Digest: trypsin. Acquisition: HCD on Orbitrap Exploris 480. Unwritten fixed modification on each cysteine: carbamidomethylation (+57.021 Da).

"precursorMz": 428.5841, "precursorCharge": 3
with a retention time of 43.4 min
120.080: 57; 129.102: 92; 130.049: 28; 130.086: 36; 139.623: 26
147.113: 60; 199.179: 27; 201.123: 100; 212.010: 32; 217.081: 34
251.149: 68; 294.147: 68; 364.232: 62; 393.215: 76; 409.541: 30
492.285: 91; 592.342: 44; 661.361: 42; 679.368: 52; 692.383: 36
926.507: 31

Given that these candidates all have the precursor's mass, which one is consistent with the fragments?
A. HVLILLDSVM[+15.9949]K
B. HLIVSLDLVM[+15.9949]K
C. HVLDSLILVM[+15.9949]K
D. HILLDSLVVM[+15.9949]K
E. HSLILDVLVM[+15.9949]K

Answer: D
The b and y ion matches total 3 for A, 5 for B, 3 for C, 8 for D and 4 for E.

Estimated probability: 99%
Assigned peaks: 129.10 = y1-H2O, 130.09 = y1-NH3, 147.11 = y1, 201.12 = internal SL, 251.15 = b2, 294.15 = y2, 364.23 = b3, 393.22 = y3, 492.29 = y4, 592.34 = b5, 661.36 = b6-H2O, 679.37 = b6